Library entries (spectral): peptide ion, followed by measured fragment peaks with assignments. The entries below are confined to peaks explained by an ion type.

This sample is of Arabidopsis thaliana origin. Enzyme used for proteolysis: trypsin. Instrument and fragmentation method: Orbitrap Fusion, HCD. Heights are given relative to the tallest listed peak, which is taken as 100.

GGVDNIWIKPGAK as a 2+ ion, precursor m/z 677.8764
129.102,16 (y1-18);
147.112,8 (y1);
200.139,9 (y2-18);
214.119,11 (b3);
230.078,11 (DN internal);
275.171,9 (y3);
300.171,11 (IW internal);
329.145,15 (b4);
343.163,9 (DNI internal);
372.225,100 (y4);
426.162,11 (b5-17);
443.189,10 (b5);
500.319,27 (y5);
528.278,7 (a6);
539.251,10 (b6-17);
556.272,10 (b6);
613.402,17 (y6);
725.330,10 (b7-17);
799.484,38 (y7)
Reliability: 99%

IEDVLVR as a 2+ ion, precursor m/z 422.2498
86.096,100 (immonium L/I);
175.119,15 (y1);
215.139,23 (a2);
243.132,7 (b2);
387.272,11 (y3);
486.340,16 (y4);
601.369,52 (y5);
730.413,36 (y6)
Reliability: 98%

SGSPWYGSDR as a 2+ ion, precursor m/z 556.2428
117.068,4 (a2);
136.077,2 (immonium Y);
145.063,14 (b2);
157.099,5 (SP-28 internal);
158.093,1 (y1-17);
159.094,7 (immonium W);
167.084,2 (SP-18 internal);
175.122,16 (y1);
185.095,4 (SP internal);
204.101,4 (a3);
214.085,2 (b3-18);
232.096,9 (b3);
256.148,24 (PW-28 internal);
284.144,30 (PW internal);
290.149,2 (y2);
311.139,2 (b4-18);
353.168,4 (SPW-18 internal);
371.178,3 (SPW internal);
377.183,3 (y3);
383.668,5 (y6-17(2+));
392.181,2 (y6(2+));
417.181,2 (y4-17);
434.207,40 (y4);
440.709,76 (y7(2+));
447.207,3 (PWY internal);
475.220,21 (y8-18(2+));
484.226,6 (y8(2+));
497.217,2 (b5-18);
515.228,2 (b5);
580.244,1 (y5-17);
597.273,100 (y5);
660.283,1 (b6-18);
783.356,52 (y6);
880.410,41 (y7);
967.437,2 (y8);
1024.450,1 (y9)
Reliability: 99%